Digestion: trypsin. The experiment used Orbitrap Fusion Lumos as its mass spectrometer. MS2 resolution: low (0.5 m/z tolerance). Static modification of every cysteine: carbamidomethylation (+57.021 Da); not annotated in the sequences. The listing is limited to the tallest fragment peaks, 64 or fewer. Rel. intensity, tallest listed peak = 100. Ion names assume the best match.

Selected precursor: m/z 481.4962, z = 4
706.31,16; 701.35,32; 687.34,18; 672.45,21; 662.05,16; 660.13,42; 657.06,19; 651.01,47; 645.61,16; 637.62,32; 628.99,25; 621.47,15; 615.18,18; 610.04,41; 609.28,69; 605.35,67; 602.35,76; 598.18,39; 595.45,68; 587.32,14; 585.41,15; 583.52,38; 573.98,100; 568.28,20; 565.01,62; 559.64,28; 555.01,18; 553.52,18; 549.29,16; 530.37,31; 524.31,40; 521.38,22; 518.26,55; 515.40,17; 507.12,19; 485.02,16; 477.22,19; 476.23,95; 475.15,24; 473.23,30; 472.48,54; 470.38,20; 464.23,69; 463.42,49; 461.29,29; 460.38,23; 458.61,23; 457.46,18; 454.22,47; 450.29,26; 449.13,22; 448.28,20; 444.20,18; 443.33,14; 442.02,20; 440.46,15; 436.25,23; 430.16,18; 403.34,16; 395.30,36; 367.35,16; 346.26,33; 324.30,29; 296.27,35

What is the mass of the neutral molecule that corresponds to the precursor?
1921.956 Da [(m/z − 1.00728) × 4].

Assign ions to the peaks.
b11++ = 573.98, y10++ = 476.23, b12++ = 609.28, y6+ = 605.35, y5+ = 518.26, b13++ = 660.13, y3+ = 346.26, b6+ = 701.35, b10++ = 530.37, y4+ = 461.29, b4+ or y4-NH3+ = 444.20, y7+ = 706.31

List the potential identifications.
LSRSRTASLSSATSGDGNR
Match confidence: 0.99

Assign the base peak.
m/z 573.98 is b11++: the first 11 residues (LSRSRTASLSS), charge 2+.

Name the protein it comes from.
Protein NDRG2 (NDRG2, A0A6J0UQN3), residues 340 to 358.